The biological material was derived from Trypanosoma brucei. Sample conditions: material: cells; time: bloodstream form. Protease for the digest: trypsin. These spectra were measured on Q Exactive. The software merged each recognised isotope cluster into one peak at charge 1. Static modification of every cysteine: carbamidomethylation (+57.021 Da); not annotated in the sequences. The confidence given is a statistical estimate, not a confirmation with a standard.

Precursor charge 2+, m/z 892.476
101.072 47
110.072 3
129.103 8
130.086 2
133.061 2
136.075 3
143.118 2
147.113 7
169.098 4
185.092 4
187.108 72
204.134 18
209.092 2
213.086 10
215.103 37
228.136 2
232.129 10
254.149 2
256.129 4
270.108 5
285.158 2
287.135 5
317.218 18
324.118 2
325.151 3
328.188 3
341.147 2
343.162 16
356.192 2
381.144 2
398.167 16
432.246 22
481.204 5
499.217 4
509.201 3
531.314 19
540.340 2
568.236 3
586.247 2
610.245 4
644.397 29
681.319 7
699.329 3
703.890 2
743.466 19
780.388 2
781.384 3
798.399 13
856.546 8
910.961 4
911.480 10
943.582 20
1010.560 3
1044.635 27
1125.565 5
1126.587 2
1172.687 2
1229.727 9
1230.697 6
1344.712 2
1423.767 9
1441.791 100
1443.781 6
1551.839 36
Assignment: DVQPDGQTSLVIVDLGK [0.99]
Molecular formula: C77H130N20O28
Bond coverage: 13 of 16
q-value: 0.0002
From protein: Clathrin heavy chain (Tb10.70.0830, Q38B01)
Position in protein: 42-58
Species: Trypanosoma brucei
Order taken from the database: D1-V2, P4-G6
Peak annotations: y1 = 147.113 | y2 = 204.134 | y3 = 317.218 | y4 = 432.246 | y5 = 531.314 | y6 = 644.397 | y7 = 743.466 | y8 = 856.546 | y9 = 943.582 | y10 = 1044.635 | y11 = 1172.687 | y14 = 1441.791 | b2 = 215.103 | b3 = 343.162 | y1-18 = 129.103 | y1-17 = 130.086 | y15-18 = 1551.839 | b3-18 = 325.151 | a2 = 187.108 | PD-28 internal = 185.092 | PD internal = 213.086 | VQ internal = 228.136 | PDG internal = 270.108 | GQT internal = 287.135 | IVD internal = 328.188 | QPD internal = 341.147 | QPDG internal = 398.167 | PDGQT internal = 499.217 | PDGQTS internal = 586.247 | immonium Q = 101.072